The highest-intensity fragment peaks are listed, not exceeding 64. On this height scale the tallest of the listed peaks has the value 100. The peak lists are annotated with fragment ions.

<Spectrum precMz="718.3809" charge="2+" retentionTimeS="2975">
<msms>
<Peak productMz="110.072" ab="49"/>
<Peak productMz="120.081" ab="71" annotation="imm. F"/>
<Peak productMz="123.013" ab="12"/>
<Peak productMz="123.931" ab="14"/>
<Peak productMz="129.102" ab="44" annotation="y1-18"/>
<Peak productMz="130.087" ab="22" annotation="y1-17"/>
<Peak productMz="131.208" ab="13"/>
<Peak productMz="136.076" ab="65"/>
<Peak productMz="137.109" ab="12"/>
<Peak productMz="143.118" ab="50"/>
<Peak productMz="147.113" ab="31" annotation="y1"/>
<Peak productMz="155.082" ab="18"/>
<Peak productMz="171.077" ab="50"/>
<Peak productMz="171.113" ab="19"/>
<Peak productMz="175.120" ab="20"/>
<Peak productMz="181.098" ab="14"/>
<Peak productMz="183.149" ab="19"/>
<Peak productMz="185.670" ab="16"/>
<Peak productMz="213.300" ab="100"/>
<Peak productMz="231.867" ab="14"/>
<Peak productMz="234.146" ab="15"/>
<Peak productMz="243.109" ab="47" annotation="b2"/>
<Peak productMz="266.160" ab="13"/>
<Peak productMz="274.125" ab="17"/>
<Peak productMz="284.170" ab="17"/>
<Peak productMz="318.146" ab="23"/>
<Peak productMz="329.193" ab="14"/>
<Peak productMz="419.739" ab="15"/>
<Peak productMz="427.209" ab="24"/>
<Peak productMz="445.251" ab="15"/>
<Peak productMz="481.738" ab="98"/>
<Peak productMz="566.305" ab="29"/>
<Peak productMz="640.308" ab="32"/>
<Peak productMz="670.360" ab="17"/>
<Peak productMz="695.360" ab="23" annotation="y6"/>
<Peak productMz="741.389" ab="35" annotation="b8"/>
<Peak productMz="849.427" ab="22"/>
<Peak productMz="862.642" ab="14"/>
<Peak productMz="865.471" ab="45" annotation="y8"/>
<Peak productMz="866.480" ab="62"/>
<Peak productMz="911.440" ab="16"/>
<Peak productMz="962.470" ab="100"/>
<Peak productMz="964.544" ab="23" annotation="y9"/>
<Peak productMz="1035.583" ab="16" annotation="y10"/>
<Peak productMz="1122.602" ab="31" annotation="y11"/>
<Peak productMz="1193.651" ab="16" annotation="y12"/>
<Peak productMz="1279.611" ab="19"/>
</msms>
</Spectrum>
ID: NQASAVGIFQSSVK
Confidence in the match: almost certain
Also possible: none in contention
Mods: none; Elemental formula: C62H102N18O21; Precursor mass error: +0.4 ppm; Bonds covered: 7 of 13; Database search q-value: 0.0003; Termini: one end was not made by the enzyme; Order not fixed by the main ion series: N1-Q2, G7-I8, F9-V13

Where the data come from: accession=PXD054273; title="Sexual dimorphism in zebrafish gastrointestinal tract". Taxon: Danio rerio. The sample: material: gastrointestinal tract. The sample was digested using trypsin. Instrument: Q Exactive HF (fragmentation by HCD).